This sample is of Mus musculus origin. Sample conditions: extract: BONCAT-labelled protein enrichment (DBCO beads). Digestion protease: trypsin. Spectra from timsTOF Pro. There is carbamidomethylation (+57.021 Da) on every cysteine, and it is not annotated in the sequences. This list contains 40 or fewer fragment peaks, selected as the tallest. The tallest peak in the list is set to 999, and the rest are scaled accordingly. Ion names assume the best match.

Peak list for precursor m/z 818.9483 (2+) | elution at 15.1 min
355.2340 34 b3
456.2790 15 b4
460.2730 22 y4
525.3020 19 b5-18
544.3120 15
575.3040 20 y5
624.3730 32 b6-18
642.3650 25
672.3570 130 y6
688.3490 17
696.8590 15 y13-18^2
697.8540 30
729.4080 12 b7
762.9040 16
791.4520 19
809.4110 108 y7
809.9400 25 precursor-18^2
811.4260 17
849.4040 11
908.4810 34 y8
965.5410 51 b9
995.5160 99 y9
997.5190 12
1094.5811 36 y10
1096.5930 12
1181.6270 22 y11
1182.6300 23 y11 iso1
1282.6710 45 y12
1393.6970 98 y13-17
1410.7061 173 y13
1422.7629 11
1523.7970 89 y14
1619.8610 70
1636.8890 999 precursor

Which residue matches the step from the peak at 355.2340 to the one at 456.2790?
With a residue mass of 101.0477, threonine (T) matches the gap of 101.0450.

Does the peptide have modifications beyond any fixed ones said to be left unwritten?
No, there is none to report.

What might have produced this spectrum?
LLQTSVSVHPDAIEK (confident)

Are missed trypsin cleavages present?
No missed sites.